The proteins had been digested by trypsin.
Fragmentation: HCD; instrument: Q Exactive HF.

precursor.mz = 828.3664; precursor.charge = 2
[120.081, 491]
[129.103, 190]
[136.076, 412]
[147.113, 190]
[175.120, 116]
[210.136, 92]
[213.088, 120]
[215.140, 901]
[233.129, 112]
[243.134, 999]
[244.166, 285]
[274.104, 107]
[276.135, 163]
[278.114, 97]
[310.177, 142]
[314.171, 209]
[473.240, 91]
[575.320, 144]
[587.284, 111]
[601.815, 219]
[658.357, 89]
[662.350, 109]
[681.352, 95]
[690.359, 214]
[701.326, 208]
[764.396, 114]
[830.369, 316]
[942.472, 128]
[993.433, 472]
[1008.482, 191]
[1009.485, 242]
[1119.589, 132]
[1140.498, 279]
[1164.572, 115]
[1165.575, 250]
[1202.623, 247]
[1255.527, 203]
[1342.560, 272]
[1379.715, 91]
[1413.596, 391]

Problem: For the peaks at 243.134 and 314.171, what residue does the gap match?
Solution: The residue mass of alanine (A) is 71.037, which matches the gap of 71.037.

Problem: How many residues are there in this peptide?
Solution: Its length is 13 residues.

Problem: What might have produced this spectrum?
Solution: LEASDFYENNYYK - almost certain, 99%

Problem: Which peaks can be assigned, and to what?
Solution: 147.113 is y1 +K, 310.177 is y2 +Y, 473.240 is y3 +Y, 587.284 is y4 +N, 701.326 is y5 +N, 830.369 is y6 +E, 993.433 is y7 +Y, 1140.498 is y8 +F, 1255.527 is y9 +D, 1342.560 is y10 +S, 1413.596 is y11 +A, 243.134 is b2 +LE, 314.171 is b3 +A, 129.103 is y1-H2O, 215.140 is a2, 274.104 is int. ASD, 278.114 is int. NY, 120.081 is immonium F, 136.076 is immonium Y

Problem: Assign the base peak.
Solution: The ion observed at m/z 243.134 is b2. It represents the first 2 residues (LE), charge 1+.

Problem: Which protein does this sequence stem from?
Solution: Uncharacterized protein LOC116303434 isoform X1 (LOC116303434, A0A6P8IP60, Actinia tenebrosa), residues 426 to 438.

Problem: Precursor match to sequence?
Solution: With a calculated m/z of 828.3648, the error comes to +1.9 ppm.